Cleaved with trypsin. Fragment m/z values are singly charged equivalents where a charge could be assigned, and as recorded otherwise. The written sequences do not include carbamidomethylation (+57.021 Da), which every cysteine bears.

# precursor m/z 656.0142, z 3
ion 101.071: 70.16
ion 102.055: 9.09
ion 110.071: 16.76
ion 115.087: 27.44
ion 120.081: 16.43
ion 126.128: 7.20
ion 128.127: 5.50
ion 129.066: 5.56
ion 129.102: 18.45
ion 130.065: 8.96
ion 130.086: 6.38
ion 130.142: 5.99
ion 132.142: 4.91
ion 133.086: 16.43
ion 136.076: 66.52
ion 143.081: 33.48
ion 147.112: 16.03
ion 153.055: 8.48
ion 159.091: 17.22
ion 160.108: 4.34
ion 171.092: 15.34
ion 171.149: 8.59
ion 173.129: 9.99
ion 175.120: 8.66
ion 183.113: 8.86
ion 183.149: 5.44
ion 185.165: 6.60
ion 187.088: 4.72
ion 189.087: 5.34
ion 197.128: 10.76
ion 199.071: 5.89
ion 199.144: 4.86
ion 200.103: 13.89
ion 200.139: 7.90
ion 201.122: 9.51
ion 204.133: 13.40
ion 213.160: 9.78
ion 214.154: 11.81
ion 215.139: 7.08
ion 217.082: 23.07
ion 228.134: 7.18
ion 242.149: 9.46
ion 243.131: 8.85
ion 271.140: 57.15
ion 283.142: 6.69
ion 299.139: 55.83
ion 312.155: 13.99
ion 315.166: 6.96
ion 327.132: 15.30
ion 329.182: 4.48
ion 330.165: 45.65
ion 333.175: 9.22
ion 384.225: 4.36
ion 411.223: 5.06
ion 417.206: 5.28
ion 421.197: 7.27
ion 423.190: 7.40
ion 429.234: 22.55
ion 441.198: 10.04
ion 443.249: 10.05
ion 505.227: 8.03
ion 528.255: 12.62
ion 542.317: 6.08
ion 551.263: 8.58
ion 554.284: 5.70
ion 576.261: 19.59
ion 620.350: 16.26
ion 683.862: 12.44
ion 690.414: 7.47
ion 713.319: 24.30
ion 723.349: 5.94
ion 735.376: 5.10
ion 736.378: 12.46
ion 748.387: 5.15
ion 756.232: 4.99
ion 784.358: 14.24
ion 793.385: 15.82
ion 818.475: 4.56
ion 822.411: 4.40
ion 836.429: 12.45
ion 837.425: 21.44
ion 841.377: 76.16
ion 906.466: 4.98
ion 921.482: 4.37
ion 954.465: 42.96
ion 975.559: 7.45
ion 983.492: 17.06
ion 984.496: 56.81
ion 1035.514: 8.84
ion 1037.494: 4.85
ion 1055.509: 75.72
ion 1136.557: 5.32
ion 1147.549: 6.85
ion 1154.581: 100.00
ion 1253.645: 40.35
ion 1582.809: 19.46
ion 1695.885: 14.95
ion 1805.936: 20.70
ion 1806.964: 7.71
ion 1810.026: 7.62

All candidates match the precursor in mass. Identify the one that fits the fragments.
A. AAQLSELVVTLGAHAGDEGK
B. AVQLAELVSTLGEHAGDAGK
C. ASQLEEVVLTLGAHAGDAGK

Best fit: A
b and y ions that find a matching peak: 21 for A, 8 for B and 2 for C.

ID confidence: firm
Fragment assignments: imm Q = 101.071, imm E = 102.055, imm H = 110.071, a_2 = 115.087, internal GA = 129.066, y_1-H2O = 129.102, y_1-NH3 = 130.086, b_2 = 143.081, y_1 = 147.112, internal VV-CO = 171.149, internal LS-CO = 173.129, internal LS-H2O = 183.113, internal LV-CO = 185.165, internal SE-CO = 189.087, internal TL-H2O = 197.128, internal SE-H2O = 199.071, internal VV = 199.144, internal AQ = 200.103, internal LS = 201.122, y_2 = 204.133, internal LV = 213.160, internal QL-CO = 214.154, internal TL = 215.139, internal SE = 217.082, internal QL = 242.149, internal EL = 243.131, b_3 = 271.140, internal LSE-H2O = 312.155, y_3-H2O = 315.166, internal QLS = 329.182, internal LSE = 330.165, y_3 = 333.175, b_4 = 384.225, y_9++ = 421.197, internal SELV = 429.234, internal LSEL = 443.249, y_5 = 505.227, y_11++ = 528.255, y_6 = 576.261, y_14++ = 683.862, y_7 = 713.319, y_15++ = 748.387, y_8 = 784.358, y_9 = 841.377, y_10 = 954.465, y_11-H2O = 1037.494, y_11 = 1055.509, y_12-H2O = 1136.557, y_12 = 1154.581, y_13 = 1253.645, y_16 = 1582.809, y_17 = 1695.885, y_18-H2O = 1805.936